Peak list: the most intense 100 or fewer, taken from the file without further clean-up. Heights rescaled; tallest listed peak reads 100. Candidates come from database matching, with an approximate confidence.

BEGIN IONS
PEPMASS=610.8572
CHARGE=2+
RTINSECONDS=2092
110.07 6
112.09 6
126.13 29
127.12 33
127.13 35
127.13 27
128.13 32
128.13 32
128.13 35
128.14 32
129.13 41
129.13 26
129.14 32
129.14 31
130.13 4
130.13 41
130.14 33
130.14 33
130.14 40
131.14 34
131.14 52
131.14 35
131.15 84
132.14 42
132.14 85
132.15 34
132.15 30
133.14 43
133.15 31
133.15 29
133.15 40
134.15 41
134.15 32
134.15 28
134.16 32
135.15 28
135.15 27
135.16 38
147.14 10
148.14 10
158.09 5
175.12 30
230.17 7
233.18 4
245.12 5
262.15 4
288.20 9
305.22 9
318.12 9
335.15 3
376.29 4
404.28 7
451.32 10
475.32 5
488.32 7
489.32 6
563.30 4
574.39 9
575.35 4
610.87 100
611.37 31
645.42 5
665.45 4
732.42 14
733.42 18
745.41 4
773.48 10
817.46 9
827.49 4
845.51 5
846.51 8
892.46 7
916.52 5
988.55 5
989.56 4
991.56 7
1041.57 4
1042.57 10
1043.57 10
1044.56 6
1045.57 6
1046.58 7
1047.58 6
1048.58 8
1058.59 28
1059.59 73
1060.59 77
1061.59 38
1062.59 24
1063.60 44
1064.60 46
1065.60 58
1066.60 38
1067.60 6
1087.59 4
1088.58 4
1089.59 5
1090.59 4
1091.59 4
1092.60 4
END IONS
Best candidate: (+304.21)-GLVAQIC(+57.02)R
Confidence: high
Chemical formula: C46[13C]7H94N14[15N]2O14S; Monoisotopic mass: 1219.7032 Da; From protein: Ankyrin repeat domain-containing protein 50 (ANKRD50, Q9ULJ7); Residues the ladder does not order: G1-L2
Marked peaks: 112.09: imm R-NH3 | 126.13: reporter | 127.12: reporter | 127.13: reporter | 127.13: reporter | 128.13: reporter | 128.13: reporter | 128.13: reporter | 128.14: reporter | 129.13: reporter | 129.13: reporter | 129.14: reporter | 129.14: reporter | 130.13: reporter | 130.13: reporter | 130.14: reporter | 130.14: reporter | 130.14: reporter | 131.14: reporter | 131.14: reporter | 131.14: reporter | 131.15: reporter | 132.14: reporter | 132.14: reporter | 132.15: reporter | 132.15: reporter | 133.14: reporter | 133.15: reporter | 133.15: reporter | 133.15: reporter | 134.15: reporter | 134.15: reporter | 134.15: reporter | 134.16: reporter | 135.15: reporter | 135.15: reporter | 135.16: reporter | 158.09: y1-NH3+ | 175.12: y1+ | 305.22: cleaved tag | 318.12: y2-NH3+ | 335.15: y2+ | 475.32: b2+ | 574.39: b3+ | 645.42: b4+ | 773.48: b5+

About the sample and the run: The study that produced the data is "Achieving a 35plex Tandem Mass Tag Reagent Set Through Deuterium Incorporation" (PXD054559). Species sampled: Homo sapiens. Recorded for this sample: material: cells. Peptides were generated by digestion with trypsin. These are HCD spectra.